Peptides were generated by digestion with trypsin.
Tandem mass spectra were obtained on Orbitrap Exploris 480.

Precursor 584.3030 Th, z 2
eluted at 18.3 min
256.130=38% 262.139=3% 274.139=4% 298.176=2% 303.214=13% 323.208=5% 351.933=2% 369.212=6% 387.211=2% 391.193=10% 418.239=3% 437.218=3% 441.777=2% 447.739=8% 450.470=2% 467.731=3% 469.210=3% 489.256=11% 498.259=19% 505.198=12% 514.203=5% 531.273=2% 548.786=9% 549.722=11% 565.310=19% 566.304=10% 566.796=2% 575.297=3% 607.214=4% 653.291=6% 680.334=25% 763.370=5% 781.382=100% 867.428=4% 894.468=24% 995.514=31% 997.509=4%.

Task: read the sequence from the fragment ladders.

The precursor ion (m/z 584.3030, charge 2+) has a neutral mass of 1166.591 Da.

Stepping through the y ions from the C-terminus, beginning from water plus a proton (19.018):
y2 303.214: +284.196 = a gap, perhaps K + R
y3 418.239: +115.025 = D
y4 565.310: +147.071 = F
y5 680.334: +115.024 = D
y6 781.382: +101.048 = T
y7 894.468: +113.086 = L/I
y8 995.514: +101.046 = T
Remaining mass between the last y ion and MH+: 172.08 = a gap, perhaps A + T

So far the sequence reads [172.08]TLTDFD[284.196], with masses in place of the unread parts. Leu and Ile weigh the same, so both are written L.

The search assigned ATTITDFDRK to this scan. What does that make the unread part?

AT accounts for the 172.08 gap (calc. 172.085).
RK accounts for the 284.196 gap (calc. 284.196).
Whole peptide: calculated 1166.593 Da, measured 1166.591.

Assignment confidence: high
Peak labels: 256.130 = b3-H2O; 274.139 = b3; 303.214 = y2; 369.212 = b4-H2O; 391.193 = y6++; 418.239 = y3; 447.739 = y7++; 489.256 = y8-H2O++; 498.259 = y8++; 548.786 = y9++; 565.310 = y4; 575.297 = prec-H2O++; 680.334 = y5; 763.370 = y6-H2O; 781.382 = y6; 894.468 = y7; 995.514 = y8